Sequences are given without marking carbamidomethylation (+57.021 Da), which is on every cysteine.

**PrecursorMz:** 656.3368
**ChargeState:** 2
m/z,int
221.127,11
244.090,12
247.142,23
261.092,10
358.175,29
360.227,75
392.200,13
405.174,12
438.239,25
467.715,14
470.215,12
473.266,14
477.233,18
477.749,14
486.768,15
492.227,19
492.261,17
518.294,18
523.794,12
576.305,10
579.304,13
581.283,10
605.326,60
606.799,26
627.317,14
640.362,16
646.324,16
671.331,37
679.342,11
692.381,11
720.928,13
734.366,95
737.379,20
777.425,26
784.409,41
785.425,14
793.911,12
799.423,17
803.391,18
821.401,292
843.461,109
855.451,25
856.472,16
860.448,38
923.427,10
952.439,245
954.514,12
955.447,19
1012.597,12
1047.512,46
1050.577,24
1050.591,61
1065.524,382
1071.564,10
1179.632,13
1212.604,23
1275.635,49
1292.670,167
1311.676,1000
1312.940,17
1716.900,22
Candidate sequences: {"VFLMSESEK(hib)R": 0.90}
Modifications: hydroxyisobutyrylation on K9
Calculated monoisotopic mass: 1310.6540 Da
Error: +3.8 ppm
Matched intensity: 39%
Cleavages seen: 8 of 9
Protein match: Probable ATP-dependent RNA helicase DDX23 (Ddx23, D3Z0M9)
Protein positions: 642-651
Stretches of unproven order: K9-R10
Peak identities:
mz,ion
247.142,b_2
360.227,b_3
392.200,int. FLM
467.715,y_7-18^2+
518.294,y_3
605.326,y_4
606.799,y_9^2+
734.366,y_5
803.391,y_6-18
821.401,y_6
923.427,b_8
952.439,y_7
1047.512,y_8-18
1065.524,y_8
1212.604,y_9

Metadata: Taxon: Mus musculus. Sample details: material: kidney. Protease: trypsin. Instrument used: timsTOF Pro. Where isotope peaks gave a fragment's charge, it was converted to its singly charged m/z.